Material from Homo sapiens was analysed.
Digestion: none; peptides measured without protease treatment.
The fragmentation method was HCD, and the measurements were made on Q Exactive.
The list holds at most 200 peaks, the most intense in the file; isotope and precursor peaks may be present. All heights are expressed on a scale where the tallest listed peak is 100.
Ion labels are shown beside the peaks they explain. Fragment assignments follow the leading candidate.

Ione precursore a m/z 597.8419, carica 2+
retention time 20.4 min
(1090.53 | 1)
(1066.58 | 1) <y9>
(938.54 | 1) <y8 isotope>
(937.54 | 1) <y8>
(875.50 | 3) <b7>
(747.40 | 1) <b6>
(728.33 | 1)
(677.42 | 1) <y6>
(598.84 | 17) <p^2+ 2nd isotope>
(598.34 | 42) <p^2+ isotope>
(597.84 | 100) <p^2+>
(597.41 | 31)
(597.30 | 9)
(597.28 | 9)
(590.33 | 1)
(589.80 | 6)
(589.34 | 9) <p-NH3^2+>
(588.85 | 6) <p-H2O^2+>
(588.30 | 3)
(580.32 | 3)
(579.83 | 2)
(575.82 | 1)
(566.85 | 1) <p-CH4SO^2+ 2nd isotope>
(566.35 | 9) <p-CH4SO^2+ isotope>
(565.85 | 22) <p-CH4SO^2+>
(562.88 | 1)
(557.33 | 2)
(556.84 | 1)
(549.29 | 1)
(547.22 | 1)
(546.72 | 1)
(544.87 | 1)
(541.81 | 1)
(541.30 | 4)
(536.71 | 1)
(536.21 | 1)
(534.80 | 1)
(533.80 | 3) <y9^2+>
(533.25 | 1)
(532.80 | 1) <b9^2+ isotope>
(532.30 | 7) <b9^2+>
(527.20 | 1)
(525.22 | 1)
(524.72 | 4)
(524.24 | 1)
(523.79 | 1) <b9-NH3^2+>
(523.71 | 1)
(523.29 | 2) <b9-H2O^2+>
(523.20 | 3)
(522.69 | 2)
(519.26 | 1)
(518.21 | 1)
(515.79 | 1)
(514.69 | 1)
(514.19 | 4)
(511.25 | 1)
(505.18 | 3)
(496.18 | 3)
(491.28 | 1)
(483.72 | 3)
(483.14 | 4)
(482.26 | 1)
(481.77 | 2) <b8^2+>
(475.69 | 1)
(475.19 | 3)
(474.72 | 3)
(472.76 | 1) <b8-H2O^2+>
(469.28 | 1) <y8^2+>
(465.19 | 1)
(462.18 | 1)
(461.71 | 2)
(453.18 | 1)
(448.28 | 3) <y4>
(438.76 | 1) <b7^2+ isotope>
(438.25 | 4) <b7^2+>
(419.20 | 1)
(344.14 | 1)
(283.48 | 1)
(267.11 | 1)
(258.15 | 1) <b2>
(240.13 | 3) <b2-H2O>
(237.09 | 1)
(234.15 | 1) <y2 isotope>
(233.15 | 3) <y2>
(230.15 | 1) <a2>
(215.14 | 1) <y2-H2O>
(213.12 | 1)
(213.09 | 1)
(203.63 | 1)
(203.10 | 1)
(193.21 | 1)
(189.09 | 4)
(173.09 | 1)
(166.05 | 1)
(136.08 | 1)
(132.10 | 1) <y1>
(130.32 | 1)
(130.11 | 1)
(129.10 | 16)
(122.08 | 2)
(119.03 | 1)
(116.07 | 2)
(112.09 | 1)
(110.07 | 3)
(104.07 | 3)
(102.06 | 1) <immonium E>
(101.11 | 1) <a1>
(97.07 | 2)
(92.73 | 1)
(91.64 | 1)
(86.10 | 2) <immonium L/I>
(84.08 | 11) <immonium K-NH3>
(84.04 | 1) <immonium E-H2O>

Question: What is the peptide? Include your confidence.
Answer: {"KEM(ox)LTKKSTL": "99%"}

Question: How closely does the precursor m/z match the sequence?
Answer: Expected m/z 597.8418; deviation +0.2 ppm.

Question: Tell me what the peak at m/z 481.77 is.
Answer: At m/z 481.77: b8^2+, corresponding to the first 8 residues (KEMLTKKS), charge 2+.